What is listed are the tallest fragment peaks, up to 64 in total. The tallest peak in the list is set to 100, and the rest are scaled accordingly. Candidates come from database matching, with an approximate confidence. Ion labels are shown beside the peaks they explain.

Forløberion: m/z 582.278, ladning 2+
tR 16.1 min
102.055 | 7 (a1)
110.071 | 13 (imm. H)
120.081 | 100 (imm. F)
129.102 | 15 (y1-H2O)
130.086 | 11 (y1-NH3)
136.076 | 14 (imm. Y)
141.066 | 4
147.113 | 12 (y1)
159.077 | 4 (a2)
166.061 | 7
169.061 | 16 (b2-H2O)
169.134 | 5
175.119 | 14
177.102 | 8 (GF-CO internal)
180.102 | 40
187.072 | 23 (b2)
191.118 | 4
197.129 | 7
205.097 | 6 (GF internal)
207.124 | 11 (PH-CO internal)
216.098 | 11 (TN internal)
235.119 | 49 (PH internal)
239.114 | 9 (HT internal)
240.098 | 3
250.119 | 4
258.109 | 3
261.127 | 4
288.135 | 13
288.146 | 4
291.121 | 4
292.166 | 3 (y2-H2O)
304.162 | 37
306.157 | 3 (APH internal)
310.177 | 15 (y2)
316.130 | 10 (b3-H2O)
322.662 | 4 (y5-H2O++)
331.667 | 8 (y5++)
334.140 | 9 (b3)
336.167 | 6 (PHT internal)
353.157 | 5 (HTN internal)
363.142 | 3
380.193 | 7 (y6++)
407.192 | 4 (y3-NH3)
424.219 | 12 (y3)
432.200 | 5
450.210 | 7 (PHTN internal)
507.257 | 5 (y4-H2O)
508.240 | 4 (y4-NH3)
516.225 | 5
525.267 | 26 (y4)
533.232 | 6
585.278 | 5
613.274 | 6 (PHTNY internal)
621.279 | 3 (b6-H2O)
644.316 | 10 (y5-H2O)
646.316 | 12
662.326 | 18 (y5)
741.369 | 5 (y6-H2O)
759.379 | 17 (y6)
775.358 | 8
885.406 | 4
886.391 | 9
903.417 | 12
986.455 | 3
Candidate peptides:
  EGFAPHTNYK (0.99)
PTMs: none
Explained intensity: 69%
Cleavages seen: 8 of 9
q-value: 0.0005
Looks chimeric with: LM[Oxidation]QELNDER/2 at m/z 582.27, with 175.119 [y1] | 261.127 [b2] | 304.162 [y2] | 533.232 [y4] | 646.316 [y5] | 775.358 [y6] | 903.417 [y7]

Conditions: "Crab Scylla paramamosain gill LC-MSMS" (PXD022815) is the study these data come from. Material from Scylla paramamosain was analysed. For digestion, trypsin was used. Acquisition details: instrument Orbitrap Fusion Lumos, fragmentation HCD.